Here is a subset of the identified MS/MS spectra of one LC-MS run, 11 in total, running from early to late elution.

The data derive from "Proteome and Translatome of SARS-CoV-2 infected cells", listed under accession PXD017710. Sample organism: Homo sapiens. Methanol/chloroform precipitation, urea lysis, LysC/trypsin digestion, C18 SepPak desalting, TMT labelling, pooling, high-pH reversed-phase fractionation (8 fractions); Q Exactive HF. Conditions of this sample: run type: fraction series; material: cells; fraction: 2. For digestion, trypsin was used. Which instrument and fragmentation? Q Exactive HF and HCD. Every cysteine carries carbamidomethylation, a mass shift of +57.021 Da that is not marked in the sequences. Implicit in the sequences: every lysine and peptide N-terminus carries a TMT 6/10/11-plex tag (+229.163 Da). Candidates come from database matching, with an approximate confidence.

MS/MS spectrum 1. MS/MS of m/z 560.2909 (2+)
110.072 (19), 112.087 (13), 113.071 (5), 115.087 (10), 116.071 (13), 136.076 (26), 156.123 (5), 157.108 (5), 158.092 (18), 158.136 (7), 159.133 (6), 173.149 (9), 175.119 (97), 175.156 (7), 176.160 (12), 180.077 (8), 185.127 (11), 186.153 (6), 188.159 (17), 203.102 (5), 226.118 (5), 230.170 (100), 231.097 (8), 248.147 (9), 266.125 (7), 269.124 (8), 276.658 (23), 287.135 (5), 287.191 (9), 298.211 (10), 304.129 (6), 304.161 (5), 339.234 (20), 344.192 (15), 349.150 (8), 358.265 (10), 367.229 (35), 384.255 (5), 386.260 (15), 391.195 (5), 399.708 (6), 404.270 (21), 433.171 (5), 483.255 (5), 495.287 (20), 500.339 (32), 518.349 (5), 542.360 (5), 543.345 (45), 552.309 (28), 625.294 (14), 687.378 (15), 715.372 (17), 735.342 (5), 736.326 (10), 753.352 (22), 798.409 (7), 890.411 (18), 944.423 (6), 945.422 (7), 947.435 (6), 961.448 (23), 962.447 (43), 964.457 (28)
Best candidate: HQGYTER - high, 99%
Bond coverage: 6 of 6; Protein's organism: Homo sapiens; Stretches of unproven order: none
Peak identities:
110.072 19 Imm-H
112.087 13 Imm-R-NH3
113.071 5 unknown
115.087 10 unknown
116.071 13 unknown
136.076 26 Imm-Y
156.123 5 unknown
157.108 5 y(1)-H2O
158.092 18 y(1)-NH3
158.136 7 unknown
159.133 6 unknown
173.149 9 unknown
175.119 97 y(1)
175.156 7 unknown
176.160 12 unknown
180.077 8 unknown
185.127 11 unknown
186.153 6 unknown
188.159 17 unknown
203.102 5 unknown
226.118 5 unknown
230.170 100 tag ion
231.097 8 unknown
248.147 9 unknown
266.125 7 unknown
269.124 8 unknown
276.658 23 unknown
287.135 5 y(2)-NH3
287.191 9 unknown
298.211 10 unknown
304.129 6 unknown
304.161 5 y(2)
339.234 20 a(1)
344.192 15 unknown
349.150 8 internal QGY
358.265 10 unknown
367.229 35 b(1)
384.255 5 unknown
386.260 15 unknown
391.195 5 unknown
399.708 6 b(5)-H2O^2
404.270 21 unknown
433.171 5 unknown
483.255 5 unknown
495.287 20 b(2)
500.339 32 unknown
518.349 5 unknown
542.360 5 unknown
543.345 45 unknown
552.309 28 b(3)
625.294 14 y(5)
687.378 15 a(4)
715.372 17 b(4)
735.342 5 y(6)-H2O
736.326 10 y(6)-NH3
753.352 22 y(6)
798.409 7 b(5)-H2O
890.411 18 unknown
944.423 6 unknown
945.422 7 unknown
947.435 6 unknown
961.448 23 unknown
962.447 43 unknown
964.457 28 unknown

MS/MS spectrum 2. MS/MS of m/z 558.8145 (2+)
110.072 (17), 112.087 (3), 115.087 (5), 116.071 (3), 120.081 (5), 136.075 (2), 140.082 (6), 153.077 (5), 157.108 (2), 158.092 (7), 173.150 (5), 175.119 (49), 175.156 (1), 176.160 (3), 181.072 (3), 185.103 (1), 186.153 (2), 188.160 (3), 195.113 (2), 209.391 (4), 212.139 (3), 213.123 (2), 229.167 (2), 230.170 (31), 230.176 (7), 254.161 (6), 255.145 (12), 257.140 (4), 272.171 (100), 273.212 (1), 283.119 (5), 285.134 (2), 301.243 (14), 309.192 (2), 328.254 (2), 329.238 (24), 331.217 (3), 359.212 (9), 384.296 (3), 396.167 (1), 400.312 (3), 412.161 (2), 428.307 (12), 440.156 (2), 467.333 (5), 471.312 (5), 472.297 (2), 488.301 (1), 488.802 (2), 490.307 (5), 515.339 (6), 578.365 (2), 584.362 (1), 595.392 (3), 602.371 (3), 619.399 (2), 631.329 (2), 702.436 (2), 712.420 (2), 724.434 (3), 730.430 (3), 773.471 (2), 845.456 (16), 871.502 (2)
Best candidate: VVSSQDPR - high, 99%
Bond coverage: 7 of 7; Protein's organism: Homo sapiens; Stretches of unproven order: none
Peak identities:
110.072 17 unknown
112.087 3 Imm-R-NH3
115.087 5 unknown
116.071 3 unknown
120.081 5 unknown
136.075 2 unknown
140.082 6 unknown
153.077 5 unknown
157.108 2 y(1)-H2O
158.092 7 y(1)-NH3
173.150 5 unknown
175.119 49 y(1)
175.156 1 unknown
176.160 3 unknown
181.072 3 unknown
185.103 1 unknown
186.153 2 unknown
188.160 3 unknown
195.113 2 unknown
209.391 4 unknown
212.139 3 unknown
213.123 2 unknown
229.167 2 unknown
230.170 31 tag ion
230.176 7 unknown
254.161 6 y(2)-H2O
255.145 12 y(2)-NH3
257.140 4 unknown
272.171 100 y(2)
273.212 1 unknown
283.119 5 unknown
285.134 2 unknown
301.243 14 a(1)
309.192 2 unknown
328.254 2 unknown
329.238 24 b(1)
331.217 3 unknown
359.212 9 unknown
384.296 3 unknown
396.167 1 unknown
400.312 3 a(2)
412.161 2 unknown
428.307 12 b(2)
440.156 2 unknown
467.333 5 unknown
471.312 5 unknown
472.297 2 unknown
488.301 1 unknown
488.802 2 unknown
490.307 5 unknown
515.339 6 b(3)
578.365 2 unknown
584.362 1 b(4)-H2O
595.392 3 unknown
602.371 3 b(4)
619.399 2 unknown
631.329 2 unknown
702.436 2 a(5)
712.420 2 b(5)-H2O
724.434 3 unknown
730.430 3 b(5)
773.471 2 unknown
845.456 16 b(6)
871.502 2 unknown

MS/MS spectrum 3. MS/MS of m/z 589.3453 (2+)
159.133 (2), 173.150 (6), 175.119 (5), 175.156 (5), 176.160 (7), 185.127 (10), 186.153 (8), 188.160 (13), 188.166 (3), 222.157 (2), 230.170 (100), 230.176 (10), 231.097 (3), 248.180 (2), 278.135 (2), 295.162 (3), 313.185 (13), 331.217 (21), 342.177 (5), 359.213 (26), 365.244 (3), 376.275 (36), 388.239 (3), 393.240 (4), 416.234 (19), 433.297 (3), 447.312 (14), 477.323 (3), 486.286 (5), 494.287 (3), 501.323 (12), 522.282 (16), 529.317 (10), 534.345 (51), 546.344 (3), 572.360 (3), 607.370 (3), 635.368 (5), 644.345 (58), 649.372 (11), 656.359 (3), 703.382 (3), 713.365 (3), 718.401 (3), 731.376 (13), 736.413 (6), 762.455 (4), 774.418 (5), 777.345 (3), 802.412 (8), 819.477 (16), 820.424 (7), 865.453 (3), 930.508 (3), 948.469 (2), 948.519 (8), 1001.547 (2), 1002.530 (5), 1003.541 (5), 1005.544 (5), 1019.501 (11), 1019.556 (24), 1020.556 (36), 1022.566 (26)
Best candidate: EGLDSAK - high, 99%
Bond coverage: 6 of 6; Protein's organism: Homo sapiens; Stretches of unproven order: none
Peak identities:
159.133 2 unknown
173.150 6 unknown
175.119 5 unknown
175.156 5 unknown
176.160 7 unknown
185.127 10 unknown
186.153 8 unknown
188.160 13 unknown
188.166 3 unknown
222.157 2 unknown
230.170 100 tag ion
230.176 10 unknown
231.097 3 unknown
248.180 2 unknown
278.135 2 unknown
295.162 3 unknown
313.185 13 unknown
331.217 21 a(1)
342.177 5 unknown
359.213 26 b(1)
365.244 3 unknown
376.275 36 y(1)
388.239 3 a(2)
393.240 4 unknown
416.234 19 b(2)
433.297 3 unknown
447.312 14 y(2)
477.323 3 unknown
486.286 5 unknown
494.287 3 unknown
501.323 12 a(3)
522.282 16 unknown
529.317 10 b(3)
534.345 51 y(3)
546.344 3 unknown
572.360 3 unknown
607.370 3 unknown
635.368 5 unknown
644.345 58 b(4)
649.372 11 y(4)
656.359 3 unknown
703.382 3 a(5)
713.365 3 b(5)-H2O
718.401 3 unknown
731.376 13 b(5)
736.413 6 unknown
762.455 4 y(5)
774.418 5 a(6)
777.345 3 unknown
802.412 8 b(6)
819.477 16 y(6)
820.424 7 unknown
865.453 3 unknown
930.508 3 unknown
948.469 2 unknown
948.519 8 unknown
1001.547 2 unknown
1002.530 5 unknown
1003.541 5 unknown
1005.544 5 unknown
1019.501 11 unknown
1019.556 24 unknown
1020.556 36 unknown
1022.566 26 unknown

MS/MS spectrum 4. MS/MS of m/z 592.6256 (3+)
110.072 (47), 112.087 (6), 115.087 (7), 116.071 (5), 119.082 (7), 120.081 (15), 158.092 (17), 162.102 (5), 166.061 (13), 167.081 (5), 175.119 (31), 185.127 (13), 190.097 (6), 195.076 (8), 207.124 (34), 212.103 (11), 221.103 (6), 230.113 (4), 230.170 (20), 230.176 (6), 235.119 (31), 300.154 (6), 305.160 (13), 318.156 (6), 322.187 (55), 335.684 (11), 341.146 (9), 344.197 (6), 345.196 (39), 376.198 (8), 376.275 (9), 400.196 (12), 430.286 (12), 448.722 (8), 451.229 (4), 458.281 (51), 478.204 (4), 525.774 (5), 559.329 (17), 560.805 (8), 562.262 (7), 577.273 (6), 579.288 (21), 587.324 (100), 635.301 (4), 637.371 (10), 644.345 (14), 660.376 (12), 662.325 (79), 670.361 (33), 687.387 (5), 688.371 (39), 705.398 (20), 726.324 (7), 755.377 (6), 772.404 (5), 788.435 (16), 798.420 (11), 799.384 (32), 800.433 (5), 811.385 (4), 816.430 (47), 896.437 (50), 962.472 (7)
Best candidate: DLETQPHM(ox)QEFR - high, 99%
Bond coverage: 10 of 11; Protein's organism: Homo sapiens; Stretches of unproven order: P6-H7
Peak identities:
110.072 47 Imm-H
112.087 6 Imm-R-NH3
115.087 7 unknown
116.071 5 unknown
119.082 7 unknown
120.081 15 Imm-F
158.092 17 y(1)-NH3
162.102 5 unknown
166.061 13 unknown
167.081 5 unknown
175.119 31 y(1)
185.127 13 unknown
190.097 6 unknown
195.076 8 unknown
207.124 34 internal PH-CO
212.103 11 internal TQ-H2O
221.103 6 unknown
230.113 4 internal TQ
230.170 20 tag ion
230.176 6 unknown
235.119 31 internal PH
300.154 6 unknown
305.160 13 y(2)-NH3
318.156 6 unknown
322.187 55 y(2)
335.684 11 unknown
341.146 9 unknown
344.197 6 unknown
345.196 39 b(1)
376.198 8 unknown
376.275 9 unknown
400.196 12 unknown
430.286 12 a(2)
448.722 8 unknown
451.229 4 y(3)
458.281 51 b(2)
478.204 4 unknown
525.774 5 b(7)^2
559.329 17 a(3)
560.805 8 unknown
562.262 7 y(4)-NH3
577.273 6 unknown
579.288 21 y(4)
587.324 100 b(3)
635.301 4 unknown
637.371 10 unknown
644.345 14 unknown
660.376 12 a(4)
662.325 79 y(5)-CH4SO
670.361 33 b(4)-H2O
687.387 5 unknown
688.371 39 b(4)
705.398 20 unknown
726.324 7 y(5)
755.377 6 unknown
772.404 5 unknown
788.435 16 a(5)
798.420 11 b(5)-H2O
799.384 32 y(6)-CH4SO
800.433 5 unknown
811.385 4 unknown
816.430 47 b(5)
896.437 50 y(7)-CH4SO
962.472 7 unknown

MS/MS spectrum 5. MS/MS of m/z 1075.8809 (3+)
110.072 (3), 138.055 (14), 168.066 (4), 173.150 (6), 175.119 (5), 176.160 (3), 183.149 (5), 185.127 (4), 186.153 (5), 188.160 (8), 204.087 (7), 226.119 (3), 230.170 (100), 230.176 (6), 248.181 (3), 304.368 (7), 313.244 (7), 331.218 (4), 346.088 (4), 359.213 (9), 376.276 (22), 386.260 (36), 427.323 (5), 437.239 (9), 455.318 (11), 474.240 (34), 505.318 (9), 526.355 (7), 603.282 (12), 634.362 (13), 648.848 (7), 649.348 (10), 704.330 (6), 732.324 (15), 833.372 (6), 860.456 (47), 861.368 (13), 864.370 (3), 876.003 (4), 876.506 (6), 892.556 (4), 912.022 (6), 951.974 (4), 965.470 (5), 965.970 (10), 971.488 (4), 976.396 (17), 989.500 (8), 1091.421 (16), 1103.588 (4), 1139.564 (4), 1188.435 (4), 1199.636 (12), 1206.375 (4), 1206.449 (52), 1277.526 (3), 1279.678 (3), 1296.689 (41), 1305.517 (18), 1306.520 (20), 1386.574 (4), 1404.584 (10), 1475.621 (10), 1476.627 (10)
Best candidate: EDEEEDDDVVAPKPPIEPEEEK - high, 99%
Bond coverage: 18 of 21; Protein's organism: Homo sapiens; Stretches of unproven order: P12-K13, P15-I16, P18-E19
Peak identities:
110.072 3 unknown
138.055 14 unknown
168.066 4 unknown
173.150 6 unknown
175.119 5 unknown
176.160 3 unknown
183.149 5 unknown
185.127 4 unknown
186.153 5 unknown
188.160 8 unknown
204.087 7 unknown
226.119 3 unknown
230.170 100 tag ion
230.176 6 unknown
248.181 3 unknown
304.368 7 unknown
313.244 7 unknown
331.218 4 a(1)
346.088 4 internal DDD
359.213 9 b(1)
376.276 22 y(1)
386.260 36 unknown
427.323 5 internal PK-CO
437.239 9 internal PPIE
455.318 11 internal PK
474.240 34 b(2)
505.318 9 y(2)
526.355 7 internal APK
603.282 12 b(3)
634.362 13 y(3)
648.848 7 y(9)^2
649.348 10 y(9)^2 isotope
704.330 6 a(4)
732.324 15 b(4)
833.372 6 a(5)
860.456 47 y(5)
861.368 13 b(5)
864.370 3 unknown
876.003 4 y(11)^2
876.506 6 y(11)^2 isotope
892.556 4 unknown
912.022 6 unknown
951.974 4 unknown
965.470 5 b(13)^2
965.970 10 b(13)^2 isotope
971.488 4 y(6)-H2O
976.396 17 b(6)
989.500 8 y(6)
1091.421 16 b(7)
1103.588 4 unknown
1139.564 4 unknown
1188.435 4 b(8)-H2O
1199.636 12 y(8)
1206.375 4 unknown
1206.449 52 b(8)
1277.526 3 a(9)
1279.678 3 unknown
1296.689 41 y(9)
1305.517 18 b(9)
1306.520 20 b(9) isotope
1386.574 4 b(10)-H2O
1404.584 10 b(10)
1475.621 10 b(11)
1476.627 10 b(11) isotope

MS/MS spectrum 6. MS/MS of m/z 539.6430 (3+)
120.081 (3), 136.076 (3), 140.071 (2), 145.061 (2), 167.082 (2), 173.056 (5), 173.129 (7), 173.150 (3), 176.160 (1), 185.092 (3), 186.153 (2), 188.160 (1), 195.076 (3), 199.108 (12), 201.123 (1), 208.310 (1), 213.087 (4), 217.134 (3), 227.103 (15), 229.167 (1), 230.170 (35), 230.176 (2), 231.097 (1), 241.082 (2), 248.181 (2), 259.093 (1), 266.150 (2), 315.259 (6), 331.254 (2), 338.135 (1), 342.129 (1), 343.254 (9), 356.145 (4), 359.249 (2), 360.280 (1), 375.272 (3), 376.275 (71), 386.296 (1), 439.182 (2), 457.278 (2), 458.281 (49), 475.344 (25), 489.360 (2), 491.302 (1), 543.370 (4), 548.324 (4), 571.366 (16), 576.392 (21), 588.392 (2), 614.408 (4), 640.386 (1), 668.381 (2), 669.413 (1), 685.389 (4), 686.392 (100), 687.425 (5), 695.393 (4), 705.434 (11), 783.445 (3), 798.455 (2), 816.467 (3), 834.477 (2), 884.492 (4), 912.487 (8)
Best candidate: IDIDPEETVK - high, 99%
Bond coverage: 9 of 9; Protein's organism: Homo sapiens; Stretches of unproven order: none
Peak identities:
120.081 3 unknown
136.076 3 unknown
140.071 2 unknown
145.061 2 unknown
167.082 2 unknown
173.056 5 unknown
173.129 7 internal TV-CO
173.150 3 unknown
176.160 1 unknown
185.092 3 internal DP-CO
186.153 2 unknown
188.160 1 unknown
195.076 3 unknown
199.108 12 internal PE-CO
201.123 1 internal TV
208.310 1 unknown
213.087 4 internal DP
217.134 3 unknown
227.103 15 internal PE
229.167 1 unknown
230.170 35 tag ion
230.176 2 unknown
231.097 1 internal ET
241.082 2 internal EE-H2O
248.181 2 unknown
259.093 1 internal EE
266.150 2 unknown
315.259 6 a(1)
331.254 2 unknown
338.135 1 internal PEE-H2O
342.129 1 internal DPE
343.254 9 b(1)
356.145 4 internal PEE
359.249 2 y(1)-NH3
360.280 1 unknown
375.272 3 unknown
376.275 71 y(1)
386.296 1 unknown
439.182 2 unknown
457.278 2 unknown
458.281 49 b(2)
475.344 25 y(2)
489.360 2 unknown
491.302 1 unknown
543.370 4 a(3)
548.324 4 unknown
571.366 16 b(3)
576.392 21 y(3)
588.392 2 unknown
614.408 4 unknown
640.386 1 unknown
668.381 2 b(4)-H2O
669.413 1 unknown
685.389 4 unknown
686.392 100 b(4)
687.425 5 y(4)-H2O
695.393 4 unknown
705.434 11 y(4)
783.445 3 b(5)
798.455 2 unknown
816.467 3 y(5)-H2O
834.477 2 y(5)
884.492 4 a(6)
912.487 8 b(6)

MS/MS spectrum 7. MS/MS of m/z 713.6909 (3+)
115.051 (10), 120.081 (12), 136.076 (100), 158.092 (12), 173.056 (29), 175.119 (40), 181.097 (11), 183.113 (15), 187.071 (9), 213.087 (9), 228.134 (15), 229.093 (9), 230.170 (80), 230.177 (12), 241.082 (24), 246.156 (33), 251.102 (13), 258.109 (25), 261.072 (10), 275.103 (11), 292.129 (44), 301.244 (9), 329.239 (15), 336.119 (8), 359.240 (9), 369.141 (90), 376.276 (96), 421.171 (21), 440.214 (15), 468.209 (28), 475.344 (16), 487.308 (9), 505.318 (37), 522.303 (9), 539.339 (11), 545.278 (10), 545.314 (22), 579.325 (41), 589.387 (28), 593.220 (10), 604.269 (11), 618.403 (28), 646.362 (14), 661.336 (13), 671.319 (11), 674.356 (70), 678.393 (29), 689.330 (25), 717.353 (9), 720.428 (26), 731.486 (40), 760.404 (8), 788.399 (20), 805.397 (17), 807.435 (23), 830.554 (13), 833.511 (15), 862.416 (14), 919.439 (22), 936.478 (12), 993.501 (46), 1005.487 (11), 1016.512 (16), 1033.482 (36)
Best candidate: VSEEMGGNLGEEVGYAIR - high, 99%
Bond coverage: 15 of 17; Protein's organism: Homo sapiens; Stretches of unproven order: S2-E3, A16-I17
Peak identities:
115.051 10 unknown
120.081 12 unknown
136.076 100 Imm-Y
158.092 12 y(1)-NH3
173.056 29 unknown
175.119 40 y(1)
181.097 11 unknown
183.113 15 unknown
187.071 9 unknown
213.087 9 unknown
228.134 15 unknown
229.093 9 internal GGN
230.170 80 tag ion
230.177 12 unknown
241.082 24 unknown
246.156 33 unknown
251.102 13 unknown
258.109 25 unknown
261.072 10 unknown
275.103 11 unknown
292.129 44 internal GYA
301.244 9 a(1)
329.239 15 b(1)
336.119 8 unknown
359.240 9 y(3)
369.141 90 unknown
376.276 96 unknown
421.171 21 unknown
440.214 15 unknown
468.209 28 unknown
475.344 16 unknown
487.308 9 unknown
505.318 37 unknown
522.303 9 y(4)
539.339 11 unknown
545.278 10 y(10)-NH3^2
545.314 22 b(3)
579.325 41 y(5)
589.387 28 unknown
593.220 10 unknown
604.269 11 unknown
618.403 28 unknown
646.362 14 a(4)
661.336 13 unknown
671.319 11 unknown
674.356 70 b(4)
678.393 29 y(6)
689.330 25 unknown
717.353 9 unknown
720.428 26 unknown
731.486 40 unknown
760.404 8 unknown
788.399 20 unknown
805.397 17 b(5)
807.435 23 y(7)
830.554 13 unknown
833.511 15 unknown
862.416 14 b(6)
919.439 22 b(7)
936.478 12 y(8)
993.501 46 y(9)
1005.487 11 a(8)
1016.512 16 unknown
1033.482 36 b(8)

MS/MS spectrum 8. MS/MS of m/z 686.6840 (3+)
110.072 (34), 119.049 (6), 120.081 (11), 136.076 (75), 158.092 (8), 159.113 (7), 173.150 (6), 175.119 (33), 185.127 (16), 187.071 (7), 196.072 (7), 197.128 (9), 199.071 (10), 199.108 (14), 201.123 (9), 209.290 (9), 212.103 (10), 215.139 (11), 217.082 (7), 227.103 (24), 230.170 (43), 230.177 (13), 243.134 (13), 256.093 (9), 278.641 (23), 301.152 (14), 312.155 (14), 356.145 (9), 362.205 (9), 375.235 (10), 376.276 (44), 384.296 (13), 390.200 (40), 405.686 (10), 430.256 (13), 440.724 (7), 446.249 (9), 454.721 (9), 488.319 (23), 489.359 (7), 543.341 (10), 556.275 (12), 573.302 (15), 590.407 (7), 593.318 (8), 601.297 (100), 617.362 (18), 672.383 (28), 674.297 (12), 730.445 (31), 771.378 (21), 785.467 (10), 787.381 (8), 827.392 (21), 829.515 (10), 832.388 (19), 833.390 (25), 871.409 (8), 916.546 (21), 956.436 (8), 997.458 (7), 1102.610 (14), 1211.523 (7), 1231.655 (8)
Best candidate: CPNPEEGESVLELSLR - high, 99%
Bond coverage: 11 of 15; Protein's organism: Homo sapiens; Stretches of unproven order: P2-N3, P4-E5, G7-E8, S14-L15
Peak identities:
110.072 34 unknown
119.049 6 unknown
120.081 11 unknown
136.076 75 unknown
158.092 8 y(1)-NH3
159.113 7 unknown
173.150 6 unknown
175.119 33 y(1)
185.127 16 unknown
187.071 7 unknown
196.072 7 unknown
197.128 9 unknown
199.071 10 unknown
199.108 14 unknown
201.123 9 unknown
209.290 9 unknown
212.103 10 unknown
215.139 11 unknown
217.082 7 unknown
227.103 24 unknown
230.170 43 tag ion
230.177 13 unknown
243.134 13 unknown
256.093 9 unknown
278.641 23 unknown
301.152 14 unknown
312.155 14 unknown
356.145 9 internal PEE
362.205 9 a(1)
375.235 10 y(3)
376.276 44 unknown
384.296 13 unknown
390.200 40 b(1)
405.686 10 unknown
430.256 13 unknown
440.724 7 unknown
446.249 9 unknown
454.721 9 unknown
488.319 23 y(4)
489.359 7 unknown
543.341 10 unknown
556.275 12 unknown
573.302 15 a(3)
590.407 7 unknown
593.318 8 unknown
601.297 100 b(3)
617.362 18 y(5)
672.383 28 unknown
674.297 12 unknown
730.445 31 y(6)
771.378 21 unknown
785.467 10 unknown
787.381 8 unknown
827.392 21 b(5)
829.515 10 y(7)
832.388 19 unknown
833.390 25 unknown
871.409 8 unknown
916.546 21 y(8)
956.436 8 b(6)
997.458 7 unknown
1102.610 14 y(10)
1211.523 7 b(9)-H2O
1231.655 8 y(11)

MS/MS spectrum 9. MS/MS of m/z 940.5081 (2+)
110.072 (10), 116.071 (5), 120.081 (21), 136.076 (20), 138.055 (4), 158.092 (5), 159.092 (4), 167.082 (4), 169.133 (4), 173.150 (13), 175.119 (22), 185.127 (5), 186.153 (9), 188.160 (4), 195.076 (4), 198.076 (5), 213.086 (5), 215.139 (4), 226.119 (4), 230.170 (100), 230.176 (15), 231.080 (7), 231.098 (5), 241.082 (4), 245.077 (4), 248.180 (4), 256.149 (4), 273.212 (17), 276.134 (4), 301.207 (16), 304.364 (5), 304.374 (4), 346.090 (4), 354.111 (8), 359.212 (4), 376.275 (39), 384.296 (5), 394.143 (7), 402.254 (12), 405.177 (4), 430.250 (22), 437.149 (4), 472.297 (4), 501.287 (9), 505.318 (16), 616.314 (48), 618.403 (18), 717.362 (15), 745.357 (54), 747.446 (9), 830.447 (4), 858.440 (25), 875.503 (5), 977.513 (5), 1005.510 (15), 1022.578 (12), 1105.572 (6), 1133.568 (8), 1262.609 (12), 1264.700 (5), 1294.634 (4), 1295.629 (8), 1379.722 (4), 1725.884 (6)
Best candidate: AEADEIFQELEK - high, 99%
Bond coverage: 11 of 11; Protein's organism: Homo sapiens; Stretches of unproven order: none
Peak identities:
110.072 10 unknown
116.071 5 unknown
120.081 21 Imm-F
136.076 20 unknown
138.055 4 unknown
158.092 5 unknown
159.092 4 unknown
167.082 4 unknown
169.133 4 unknown
173.150 13 unknown
175.119 22 unknown
185.127 5 unknown
186.153 9 unknown
188.160 4 unknown
195.076 4 unknown
198.076 5 unknown
213.086 5 unknown
215.139 4 unknown
226.119 4 unknown
230.170 100 tag ion
230.176 15 unknown
231.080 7 unknown
231.098 5 unknown
241.082 4 unknown
245.077 4 internal DE
248.180 4 unknown
256.149 4 unknown
273.212 17 a(1)
276.134 4 internal FQ
301.207 16 b(1)
304.364 5 unknown
304.374 4 unknown
346.090 4 unknown
354.111 8 unknown
359.212 4 unknown
376.275 39 y(1)
384.296 5 unknown
394.143 7 unknown
402.254 12 a(2)
405.177 4 internal FQE
430.250 22 b(2)
437.149 4 unknown
472.297 4 unknown
501.287 9 b(3)
505.318 16 y(2)
616.314 48 b(4)
618.403 18 y(3)
717.362 15 a(5)
745.357 54 b(5)
747.446 9 y(4)
830.447 4 a(6)
858.440 25 b(6)
875.503 5 y(5)
977.513 5 a(7)
1005.510 15 b(7)
1022.578 12 y(6)
1105.572 6 a(8)
1133.568 8 b(8)
1262.609 12 b(9)
1264.700 5 y(8)
1294.634 4 unknown
1295.629 8 unknown
1379.722 4 y(9)
1725.884 6 unknown

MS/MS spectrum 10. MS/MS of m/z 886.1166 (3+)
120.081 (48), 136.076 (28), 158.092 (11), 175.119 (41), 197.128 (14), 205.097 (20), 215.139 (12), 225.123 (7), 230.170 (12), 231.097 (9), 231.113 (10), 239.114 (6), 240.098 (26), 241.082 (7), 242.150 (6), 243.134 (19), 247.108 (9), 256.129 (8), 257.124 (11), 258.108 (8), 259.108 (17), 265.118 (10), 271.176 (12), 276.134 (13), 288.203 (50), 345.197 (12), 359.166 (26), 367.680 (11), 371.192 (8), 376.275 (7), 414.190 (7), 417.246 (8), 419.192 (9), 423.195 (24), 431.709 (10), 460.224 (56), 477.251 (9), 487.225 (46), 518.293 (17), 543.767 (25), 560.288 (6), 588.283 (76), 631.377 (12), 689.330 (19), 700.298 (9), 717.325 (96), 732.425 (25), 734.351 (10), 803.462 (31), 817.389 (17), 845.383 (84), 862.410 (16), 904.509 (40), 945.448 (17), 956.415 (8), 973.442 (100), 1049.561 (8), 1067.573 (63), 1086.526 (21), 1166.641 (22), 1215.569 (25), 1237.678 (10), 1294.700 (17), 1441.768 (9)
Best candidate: DDQEQQLEFGAVYTATITEIR - high, 99%
Bond coverage: 20 of 20; Protein's organism: Homo sapiens; Stretches of unproven order: none
Peak identities:
120.081 48 Imm-F
136.076 28 Imm-Y
158.092 11 y(1)-NH3
175.119 41 y(1)
197.128 14 internal TI-H2O
205.097 20 internal FG
215.139 12 internal TI
225.123 7 internal LE-H2O
230.170 12 tag ion
231.097 9 internal TE
231.113 10 unknown
239.114 6 unknown
240.098 26 internal QE-H2O
241.082 7 unknown
242.150 6 internal QL
243.134 19 internal LE
247.108 9 internal YT-H2O
256.129 8 unknown
257.124 11 internal QQ
258.108 8 internal QE
259.108 17 unknown
265.118 10 internal YT
271.176 12 y(2)-NH3
276.134 13 internal FGA
288.203 50 y(2)
345.197 12 b(1)
359.166 26 unknown
367.680 11 unknown
371.192 8 internal QLE
376.275 7 unknown
414.190 7 unknown
417.246 8 y(3)
419.192 9 unknown
423.195 24 unknown
431.709 10 unknown
460.224 56 b(2)
477.251 9 unknown
487.225 46 unknown
518.293 17 y(4)
543.767 25 unknown
560.288 6 a(3)
588.283 76 b(3)
631.377 12 y(5)
689.330 19 a(4)
700.298 9 b(4)-NH3
717.325 96 b(4)
732.425 25 y(6)
734.351 10 unknown
803.462 31 y(7)
817.389 17 a(5)
845.383 84 b(5)
862.410 16 unknown
904.509 40 y(8)
945.448 17 a(6)
956.415 8 b(6)-NH3
973.442 100 b(6)
1049.561 8 y(9)-H2O
1067.573 63 y(9)
1086.526 21 b(7)
1166.641 22 y(10)
1215.569 25 b(8)
1237.678 10 y(11)
1294.700 17 y(12)
1441.768 9 y(13)

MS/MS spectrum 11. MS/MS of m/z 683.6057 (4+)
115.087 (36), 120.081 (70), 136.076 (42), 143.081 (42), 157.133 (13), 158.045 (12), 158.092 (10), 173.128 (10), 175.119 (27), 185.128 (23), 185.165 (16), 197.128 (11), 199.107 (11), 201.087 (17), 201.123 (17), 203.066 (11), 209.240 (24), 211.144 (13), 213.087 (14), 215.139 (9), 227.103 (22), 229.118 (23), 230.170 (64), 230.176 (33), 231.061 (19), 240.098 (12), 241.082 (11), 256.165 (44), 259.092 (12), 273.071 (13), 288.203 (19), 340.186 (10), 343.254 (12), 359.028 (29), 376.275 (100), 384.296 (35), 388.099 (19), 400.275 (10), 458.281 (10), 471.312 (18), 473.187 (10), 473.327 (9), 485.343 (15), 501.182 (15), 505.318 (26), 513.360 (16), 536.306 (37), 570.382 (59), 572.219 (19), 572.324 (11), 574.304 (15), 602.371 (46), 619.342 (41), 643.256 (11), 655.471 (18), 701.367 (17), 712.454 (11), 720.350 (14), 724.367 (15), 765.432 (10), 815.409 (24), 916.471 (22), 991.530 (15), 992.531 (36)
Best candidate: EVNENFAIDLIAEQPVSEVETR - fairly high, 90%
Bond coverage: 7 of 21; Protein's organism: Homo sapiens; Stretches of unproven order: E1-V2, F6-Q14, P15-V16, S17-T21
Peak identities:
115.087 36 unknown
120.081 70 Imm-F
136.076 42 unknown
143.081 42 unknown
157.133 13 unknown
158.045 12 unknown
158.092 10 y(1)-NH3
173.128 10 unknown
175.119 27 y(1)
185.128 23 unknown
185.165 16 unknown
197.128 11 unknown
199.107 11 unknown
201.087 17 unknown
201.123 17 unknown
203.066 11 unknown
209.240 24 unknown
211.144 13 unknown
213.087 14 unknown
215.139 9 unknown
227.103 22 unknown
229.118 23 unknown
230.170 64 tag ion
230.176 33 unknown
231.061 19 unknown
240.098 12 unknown
241.082 11 unknown
256.165 44 unknown
259.092 12 unknown
273.071 13 unknown
288.203 19 unknown
340.186 10 unknown
343.254 12 unknown
359.028 29 unknown
376.275 100 unknown
384.296 35 unknown
388.099 19 unknown
400.275 10 unknown
458.281 10 b(2)
471.312 18 unknown
473.187 10 unknown
473.327 9 unknown
485.343 15 unknown
501.182 15 unknown
505.318 26 unknown
513.360 16 unknown
536.306 37 unknown
570.382 59 unknown
572.219 19 unknown
572.324 11 b(3)
574.304 15 unknown
602.371 46 unknown
619.342 41 unknown
643.256 11 unknown
655.471 18 unknown
701.367 17 b(4)
712.454 11 unknown
720.350 14 y(6)
724.367 15 unknown
765.432 10 unknown
815.409 24 b(5)
916.471 22 y(8)
991.530 15 unknown
992.531 36 unknown